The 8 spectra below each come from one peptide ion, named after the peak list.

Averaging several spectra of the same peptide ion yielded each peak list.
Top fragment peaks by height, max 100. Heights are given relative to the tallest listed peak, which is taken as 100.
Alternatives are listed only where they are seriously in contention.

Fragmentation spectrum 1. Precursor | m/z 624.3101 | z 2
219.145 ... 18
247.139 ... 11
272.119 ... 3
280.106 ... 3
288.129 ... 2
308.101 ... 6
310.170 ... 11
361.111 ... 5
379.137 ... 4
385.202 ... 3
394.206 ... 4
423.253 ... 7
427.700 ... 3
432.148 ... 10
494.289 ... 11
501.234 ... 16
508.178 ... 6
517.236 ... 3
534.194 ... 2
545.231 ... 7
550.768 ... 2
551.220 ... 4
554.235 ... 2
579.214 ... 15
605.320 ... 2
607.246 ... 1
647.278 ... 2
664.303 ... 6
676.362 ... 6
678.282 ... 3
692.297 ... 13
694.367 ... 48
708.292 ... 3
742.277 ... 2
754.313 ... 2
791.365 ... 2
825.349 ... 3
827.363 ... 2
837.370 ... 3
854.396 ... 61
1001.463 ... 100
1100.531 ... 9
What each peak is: 310.170 [y2], 423.253 [y3], 494.289 [y4], 694.367 [y6], 854.396 [y7], 427.700 [y7++], 1001.463 [y8], 501.234 [y8++], 1100.531 [y9], 550.768 [y9++], 247.139 [b2], 394.206 [b3], 554.235 [b4], 754.313 [b6], 825.349 [b7], 605.320 [y5-H2O], 676.362 [y6-H2O], 837.370 [y7-NH3], 219.145 [a2], 272.119 [int. AEA], 280.106 [int. FC[+57.0215]-CO], 308.101 [int. FC[+57.0215]], 361.111 [int. C[+57.0215]AE], 379.137 [int. FC[+57.0215]A], 385.202 [int. AEAI], 432.148 [int. C[+57.0215]AEA], 508.178 [int. FC[+57.0215]AE]
Call: FVFC[+57.0215]AEAIYK, 0.99
Molecular formula: C60H86N12O15S; Protein's organism: Zea mays

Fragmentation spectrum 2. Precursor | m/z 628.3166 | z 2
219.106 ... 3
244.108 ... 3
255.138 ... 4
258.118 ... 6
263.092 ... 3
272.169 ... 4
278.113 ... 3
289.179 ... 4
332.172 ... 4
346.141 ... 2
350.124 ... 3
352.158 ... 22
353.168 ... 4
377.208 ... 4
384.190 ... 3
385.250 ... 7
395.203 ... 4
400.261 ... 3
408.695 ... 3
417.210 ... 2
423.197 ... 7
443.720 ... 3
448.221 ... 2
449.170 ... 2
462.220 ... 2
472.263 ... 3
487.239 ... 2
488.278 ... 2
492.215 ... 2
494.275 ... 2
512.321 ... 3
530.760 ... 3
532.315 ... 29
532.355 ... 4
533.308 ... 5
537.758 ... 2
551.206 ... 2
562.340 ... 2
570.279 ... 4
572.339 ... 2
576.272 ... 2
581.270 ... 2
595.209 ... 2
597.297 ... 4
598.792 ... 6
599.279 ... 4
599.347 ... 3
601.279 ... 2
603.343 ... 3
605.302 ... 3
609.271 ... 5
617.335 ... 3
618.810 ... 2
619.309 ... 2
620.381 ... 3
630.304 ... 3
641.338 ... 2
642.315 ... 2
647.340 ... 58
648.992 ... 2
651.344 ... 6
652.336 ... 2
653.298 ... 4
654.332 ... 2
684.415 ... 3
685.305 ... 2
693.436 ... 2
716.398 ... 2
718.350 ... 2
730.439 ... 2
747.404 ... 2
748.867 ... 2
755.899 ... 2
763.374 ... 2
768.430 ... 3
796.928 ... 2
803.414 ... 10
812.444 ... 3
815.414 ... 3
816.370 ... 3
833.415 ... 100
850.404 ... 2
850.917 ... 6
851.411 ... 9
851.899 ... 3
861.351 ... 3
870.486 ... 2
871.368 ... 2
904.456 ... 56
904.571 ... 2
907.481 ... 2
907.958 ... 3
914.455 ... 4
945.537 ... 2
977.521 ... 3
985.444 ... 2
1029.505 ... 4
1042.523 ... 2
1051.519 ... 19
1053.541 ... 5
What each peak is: 272.169 [y2], 385.250 [y3], 532.315 [y4], 647.340 [y5], 833.415 [y6], 417.210 [y6++], 904.456 [y7], 1051.519 [y8], 352.158 [b3], 423.197 [b4], 609.271 [b5], 871.368 [b7], 255.138 [y2-NH3], 630.304 [y5-NH3], 815.414 [y6-H2O], 408.695 [y6-NH3++], 443.720 [y7-H2O++], 395.203 [a4], 581.270 [a5], 619.309 [prec-H2O++], 219.106 [int. FA], 258.118 [int. AW], 449.170 [int. WDF], 353.168 [b3 isotope]
Call: GFFAWDFLPR, 0.99
Molecular formula: C64H82N14O13

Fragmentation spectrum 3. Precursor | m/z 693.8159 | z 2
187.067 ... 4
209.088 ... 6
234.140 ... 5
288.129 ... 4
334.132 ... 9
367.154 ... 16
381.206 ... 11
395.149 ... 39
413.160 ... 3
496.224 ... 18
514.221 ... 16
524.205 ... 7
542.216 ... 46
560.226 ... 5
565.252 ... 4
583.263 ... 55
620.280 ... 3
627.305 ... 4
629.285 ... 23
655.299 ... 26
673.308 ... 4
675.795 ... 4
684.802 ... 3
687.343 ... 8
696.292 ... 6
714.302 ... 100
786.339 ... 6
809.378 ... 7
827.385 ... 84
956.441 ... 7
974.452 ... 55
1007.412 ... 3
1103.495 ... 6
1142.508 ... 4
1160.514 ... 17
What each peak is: 234.140 [y2], 381.206 [y3], 583.263 [y5], 714.302 [y6], 827.385 [y7], 974.452 [y8], 1103.495 [y9], 1160.514 [y10], 629.285 [y11++], 413.160 [b4], 560.226 [b5], 673.308 [b6], 565.252 [y5-H2O], 696.292 [y6-H2O], 809.378 [y7-H2O], 956.441 [y8-H2O], 1142.508 [y10-H2O], 620.280 [y11-H2O++], 209.088 [b2-H2O], 395.149 [b4-H2O], 542.216 [b5-H2O], 655.299 [b6-H2O], 786.339 [b7-H2O], 684.802 [prec-H2O++], 187.067 [int. GE], 334.132 [int. GEF]
Call: EPGEFLMSDFSK, 0.99
Molecular formula: C62H91N13O21S

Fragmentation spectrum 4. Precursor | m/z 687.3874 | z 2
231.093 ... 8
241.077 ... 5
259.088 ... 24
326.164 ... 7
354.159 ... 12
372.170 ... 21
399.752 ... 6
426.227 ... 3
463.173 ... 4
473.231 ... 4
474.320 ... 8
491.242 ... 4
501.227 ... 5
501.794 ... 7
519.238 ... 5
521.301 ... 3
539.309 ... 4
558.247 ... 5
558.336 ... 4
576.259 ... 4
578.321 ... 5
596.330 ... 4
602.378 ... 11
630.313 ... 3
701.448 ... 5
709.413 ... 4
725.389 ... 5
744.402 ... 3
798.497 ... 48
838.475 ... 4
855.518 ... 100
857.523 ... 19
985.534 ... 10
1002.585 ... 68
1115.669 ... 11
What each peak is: 474.320 [y4], 602.378 [y5], 701.448 [y6], 798.497 [y7], 399.752 [y7++], 855.518 [y8], 1002.585 [y9], 501.794 [y9++], 1115.669 [y10], 558.336 [y10++], 259.088 [b2], 372.170 [b3], 519.238 [b4], 576.259 [b5], 241.077 [b2-H2O], 354.159 [b3-H2O], 501.227 [b4-H2O], 558.247 [b5-H2O], 231.093 [a2], 491.242 [a4], 426.227 [int. PVQT], 539.309 [int. PVQTI]
Call: EEIFGPVQTILK, 0.99
Molecular formula: C64H104N14O19

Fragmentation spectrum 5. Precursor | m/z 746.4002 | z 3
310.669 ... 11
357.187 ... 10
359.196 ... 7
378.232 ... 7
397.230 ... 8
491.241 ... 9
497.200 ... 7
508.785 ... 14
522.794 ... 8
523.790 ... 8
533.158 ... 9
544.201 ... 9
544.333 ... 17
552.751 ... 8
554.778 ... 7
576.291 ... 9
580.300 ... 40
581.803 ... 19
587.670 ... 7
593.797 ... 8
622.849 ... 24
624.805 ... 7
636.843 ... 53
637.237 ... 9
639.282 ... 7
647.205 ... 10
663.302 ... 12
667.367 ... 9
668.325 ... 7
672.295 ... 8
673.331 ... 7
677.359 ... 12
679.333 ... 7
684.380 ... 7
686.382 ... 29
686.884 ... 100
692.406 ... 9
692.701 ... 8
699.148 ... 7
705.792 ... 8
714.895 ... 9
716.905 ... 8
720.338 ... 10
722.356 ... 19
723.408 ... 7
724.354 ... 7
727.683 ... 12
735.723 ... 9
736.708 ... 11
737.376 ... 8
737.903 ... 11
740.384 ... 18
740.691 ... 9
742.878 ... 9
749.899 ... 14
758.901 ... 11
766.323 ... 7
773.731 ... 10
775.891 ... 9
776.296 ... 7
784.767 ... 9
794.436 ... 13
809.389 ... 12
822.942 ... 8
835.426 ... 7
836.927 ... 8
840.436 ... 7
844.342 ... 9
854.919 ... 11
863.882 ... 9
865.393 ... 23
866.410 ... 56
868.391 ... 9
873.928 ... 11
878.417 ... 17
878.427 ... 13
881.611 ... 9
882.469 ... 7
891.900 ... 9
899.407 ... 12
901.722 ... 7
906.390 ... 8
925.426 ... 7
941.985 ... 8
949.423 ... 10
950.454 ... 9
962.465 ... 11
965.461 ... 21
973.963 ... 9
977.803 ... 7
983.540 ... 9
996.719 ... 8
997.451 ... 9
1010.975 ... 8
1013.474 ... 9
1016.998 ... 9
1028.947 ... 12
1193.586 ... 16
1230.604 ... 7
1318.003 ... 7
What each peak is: 722.356 [y6], 809.389 [y7], 866.410 [y8], 965.461 [y9], 1193.586 [y11], 684.380 [y19+++], 723.408 [b7], 794.436 [b8], 522.794 [b10++], 580.300 [b11++], 636.843 [b12++], 686.382 [b13++], 714.895 [b14++], 882.469 [b17++], 749.899 [b15-NH3++], 822.942 [b16-H2O++], 740.384 [prec-H2O+++]
Call: GELLRPGAHLDLVGSFTPAMR, 0.90
Molecular formula: C99H161N29O28S

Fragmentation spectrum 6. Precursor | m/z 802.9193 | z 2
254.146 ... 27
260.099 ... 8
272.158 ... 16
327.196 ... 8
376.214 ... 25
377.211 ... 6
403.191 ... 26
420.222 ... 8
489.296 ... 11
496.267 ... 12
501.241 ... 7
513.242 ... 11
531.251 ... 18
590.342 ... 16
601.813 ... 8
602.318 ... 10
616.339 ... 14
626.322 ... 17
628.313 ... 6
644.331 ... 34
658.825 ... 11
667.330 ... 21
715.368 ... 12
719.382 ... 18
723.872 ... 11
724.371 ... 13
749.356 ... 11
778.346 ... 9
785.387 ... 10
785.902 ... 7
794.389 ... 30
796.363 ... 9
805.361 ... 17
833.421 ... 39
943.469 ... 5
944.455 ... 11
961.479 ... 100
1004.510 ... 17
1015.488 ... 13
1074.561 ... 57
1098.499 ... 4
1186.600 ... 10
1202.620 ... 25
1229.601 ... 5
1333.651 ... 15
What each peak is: 376.214 [y4], 489.296 [y5], 590.342 [y6], 719.382 [y7], 833.421 [y8], 961.479 [y9], 1074.561 [y10], 1202.620 [y11], 601.813 [y11++], 1333.651 [y12], 667.330 [y12++], 723.872 [y13++], 272.158 [b3], 403.191 [b4], 531.251 [b5], 644.331 [b6], 1229.601 [b11], 943.469 [y9-H2O], 944.455 [y9-NH3], 658.825 [y12-NH3++], 254.146 [b3-H2O], 513.242 [b5-H2O], 626.322 [b6-H2O], 1098.499 [b10-H2O], 616.339 [a6], 794.389 [prec-NH3++], 260.099 [int. MQ], 501.241 [int. MQIQ], 377.211 [y4 isotope], 602.318 [y11++ isotope], 724.371 [y13++ isotope]
Call: GTLMQIQNETISAAK, 0.99
Molecular formula: C67H117N19O24S

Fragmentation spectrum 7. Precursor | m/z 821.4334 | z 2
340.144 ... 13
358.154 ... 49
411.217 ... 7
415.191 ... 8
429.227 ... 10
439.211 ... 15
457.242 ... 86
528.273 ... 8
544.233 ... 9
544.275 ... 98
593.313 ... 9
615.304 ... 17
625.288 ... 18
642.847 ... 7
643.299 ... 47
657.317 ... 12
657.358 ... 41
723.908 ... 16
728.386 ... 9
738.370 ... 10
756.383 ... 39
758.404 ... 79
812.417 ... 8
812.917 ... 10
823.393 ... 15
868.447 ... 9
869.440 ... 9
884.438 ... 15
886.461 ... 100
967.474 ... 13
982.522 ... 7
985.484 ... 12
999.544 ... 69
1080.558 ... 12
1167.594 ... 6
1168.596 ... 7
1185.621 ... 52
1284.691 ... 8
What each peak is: 457.242 [y4], 544.275 [y5], 657.358 [y6], 758.404 [y7], 886.461 [y8], 999.544 [y9], 593.313 [y10++], 1284.691 [y11], 642.847 [y11++], 358.154 [b3], 643.299 [b5], 756.383 [b6], 884.438 [b7], 985.484 [b8], 868.447 [y8-H2O], 869.440 [y8-NH3], 982.522 [y9-NH3], 340.144 [b3-H2O], 439.211 [b4-H2O], 625.288 [b5-H2O], 738.370 [b6-H2O], 967.474 [b8-H2O], 1080.558 [b9-H2O], 1167.594 [b10-H2O], 615.304 [a5], 728.386 [a6], 812.417 [prec-H2O++], 415.191 [int. EVW], 528.273 [int. EVWL], 812.917 [prec-H2O++ isotope], 1168.596 [b10-H2O isotope]
Call: EVEVWLQTISPGQR, 0.99
Molecular formula: C73H116N20O23; Protein's organism: Zea mays

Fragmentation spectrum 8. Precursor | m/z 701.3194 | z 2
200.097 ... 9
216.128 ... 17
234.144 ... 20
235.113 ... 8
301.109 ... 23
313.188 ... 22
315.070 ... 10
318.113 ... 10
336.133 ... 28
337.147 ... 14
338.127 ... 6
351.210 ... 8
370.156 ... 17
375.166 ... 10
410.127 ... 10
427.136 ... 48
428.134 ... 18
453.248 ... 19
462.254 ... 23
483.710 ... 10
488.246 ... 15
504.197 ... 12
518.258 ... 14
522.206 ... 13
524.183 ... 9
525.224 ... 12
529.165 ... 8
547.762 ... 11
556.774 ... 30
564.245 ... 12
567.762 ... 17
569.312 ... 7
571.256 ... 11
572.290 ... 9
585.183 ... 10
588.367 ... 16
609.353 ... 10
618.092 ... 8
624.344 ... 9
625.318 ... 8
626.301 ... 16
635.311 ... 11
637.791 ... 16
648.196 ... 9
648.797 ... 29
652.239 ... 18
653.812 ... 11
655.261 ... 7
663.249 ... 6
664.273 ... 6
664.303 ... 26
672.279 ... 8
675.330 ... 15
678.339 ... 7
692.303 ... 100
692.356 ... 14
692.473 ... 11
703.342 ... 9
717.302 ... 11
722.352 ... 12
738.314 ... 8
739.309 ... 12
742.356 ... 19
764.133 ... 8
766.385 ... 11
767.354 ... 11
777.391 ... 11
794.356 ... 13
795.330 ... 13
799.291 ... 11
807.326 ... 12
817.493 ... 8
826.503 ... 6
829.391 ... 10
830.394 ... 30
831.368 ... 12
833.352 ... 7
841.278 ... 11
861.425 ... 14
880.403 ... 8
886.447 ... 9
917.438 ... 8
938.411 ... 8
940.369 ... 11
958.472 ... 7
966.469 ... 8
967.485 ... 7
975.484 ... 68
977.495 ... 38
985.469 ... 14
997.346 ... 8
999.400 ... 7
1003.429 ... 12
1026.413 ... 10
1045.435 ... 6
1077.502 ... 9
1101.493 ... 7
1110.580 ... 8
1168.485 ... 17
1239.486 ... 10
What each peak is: 234.144 [y2], 462.254 [y4], 664.303 [y6], 777.391 [y7], 975.484 [y9], 488.246 [y9++], 556.774 [y10++], 427.136 [b3], 524.183 [b4], 738.314 [b6], 940.369 [b8], 1168.485 [b10], 216.128 [y2-H2O], 861.425 [y8-NH3], 958.472 [y9-NH3], 547.762 [y10-H2O++], 807.326 [b7-H2O], 692.303 [prec-H2O++], 428.134 [b3 isotope]
Call: EC[+57.0215]HPTISDEVSK, 0.99
Molecular formula: C57H92N16O23S

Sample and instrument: The material is from Zea mays. Fragmentation: CID.